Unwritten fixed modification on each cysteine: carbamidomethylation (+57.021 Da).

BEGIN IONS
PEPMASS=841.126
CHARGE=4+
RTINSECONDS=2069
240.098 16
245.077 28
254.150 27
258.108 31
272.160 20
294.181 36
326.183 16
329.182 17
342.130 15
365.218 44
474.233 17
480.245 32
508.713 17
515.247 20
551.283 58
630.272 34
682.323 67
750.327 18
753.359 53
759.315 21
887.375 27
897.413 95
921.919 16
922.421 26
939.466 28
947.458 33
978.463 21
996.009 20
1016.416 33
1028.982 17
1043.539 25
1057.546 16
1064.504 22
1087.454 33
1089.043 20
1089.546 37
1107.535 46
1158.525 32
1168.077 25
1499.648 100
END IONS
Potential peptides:
#1 AKDEADEQEAM(ox)ATLNTKPEDGGFGSAMADAFK [99%]
Modified residues: oxidation on M11; Formula: C140H217N37O55S2; Monoisotopic mass: 3360.4762 Da; Share of listed intensity explained: 74%; Bonds covered: 19 of 31; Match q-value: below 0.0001; Protein: 30S ribosomal protein S1 (rpsA, B6EIY0); Protein positions: 521-552; Taxon: Aliivibrio salmonicida; Precursor neutral mass: 3360.475 Da; Order not fixed by the main ion series: A1-A5, N15-K17, P18-D20, G21-F23, G24-S25, F31-K32
Ions assigned: 294.181 -> y2, 365.218 -> y3, 480.245 -> y4, 551.283 -> y5, 682.323 -> y6, 753.359 -> y7, 897.413 -> y9, 1158.525 -> y12, 1499.648 -> y15, 750.327 -> y15^2, 921.919 -> y18^2, 978.463 -> y19^2, 1028.982 -> y20^2, 1064.504 -> y21^2, 515.247 -> b5, 630.272 -> b6, 759.315 -> b7, 887.375 -> b8, 1016.416 -> b9, 508.713 -> b9^2, 1087.454 -> b10, 240.098 -> int. EQ-18, 245.077 -> int. DE, 258.108 -> int. EQ, 329.182 -> int. TLN, 342.130 -> int. PED, 922.421 -> y18^2 13C

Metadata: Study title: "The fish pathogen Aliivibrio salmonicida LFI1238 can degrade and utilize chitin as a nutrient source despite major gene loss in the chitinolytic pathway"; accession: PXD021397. Taxon: Aliivibrio salmonicida LFI1238. Recorded for this sample: strain: LFI1238; medium: minimal medium with 1% beta-chitin as sole carbon source; time: mid-exponential phase. The digestion used trypsin. The peptide ions were fragmented by HCD; the mass spectrometer was Q Exactive.